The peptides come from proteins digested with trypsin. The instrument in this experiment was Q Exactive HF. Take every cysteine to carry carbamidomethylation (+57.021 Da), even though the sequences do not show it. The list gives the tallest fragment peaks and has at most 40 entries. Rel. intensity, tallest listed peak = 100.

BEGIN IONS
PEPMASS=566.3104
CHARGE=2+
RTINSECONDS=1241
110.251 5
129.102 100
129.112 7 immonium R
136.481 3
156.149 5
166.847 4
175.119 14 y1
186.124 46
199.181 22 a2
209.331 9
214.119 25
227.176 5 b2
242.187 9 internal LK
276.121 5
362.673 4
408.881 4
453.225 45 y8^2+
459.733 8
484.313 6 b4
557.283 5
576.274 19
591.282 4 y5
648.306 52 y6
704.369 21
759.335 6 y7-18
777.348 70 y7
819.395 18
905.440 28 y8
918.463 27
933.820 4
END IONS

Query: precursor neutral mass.
1130.606 Da, the result of (m/z minus 1.00728) times 2.

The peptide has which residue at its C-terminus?
Arginine, symbol R.

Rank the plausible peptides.
LLKEGSSNQR
ID confidence: very strong, 99%
Further peaks fit a co-eluting peptide: NVVDKGEGASR (2+), giving b2 214.12, y6 576.27, y7 704.37, y8 819.40, y9 918.46